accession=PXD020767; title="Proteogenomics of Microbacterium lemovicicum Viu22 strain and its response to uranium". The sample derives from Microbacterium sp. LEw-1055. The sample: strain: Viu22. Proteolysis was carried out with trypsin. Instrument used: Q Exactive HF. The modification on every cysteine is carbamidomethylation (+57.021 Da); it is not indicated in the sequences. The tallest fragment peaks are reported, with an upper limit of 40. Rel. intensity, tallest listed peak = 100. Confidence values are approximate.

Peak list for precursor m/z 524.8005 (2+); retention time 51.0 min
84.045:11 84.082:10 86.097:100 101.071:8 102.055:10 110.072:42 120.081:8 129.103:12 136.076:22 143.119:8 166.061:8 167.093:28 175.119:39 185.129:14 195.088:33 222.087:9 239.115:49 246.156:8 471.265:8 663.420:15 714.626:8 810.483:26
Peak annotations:
* 175.119 = y1
* 663.420 = y5
* 810.483 = y6
* 239.115 = b2
* 86.097 = Imm-L/I
* 110.072 = Imm-H
* 120.081 = Imm-F
* 136.076 = Imm-Y
First choice: THFIYLVR
Assignment confidence: high, 90%
Theoretical neutral mass: 1047.5866 Da
Precursor error: -0.1 ppm
Bonds covered: 3 of 7
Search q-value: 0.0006
Measured neutral mass: 1047.586 Da
Order not fixed by the main ion series: T1-H2, I4-V7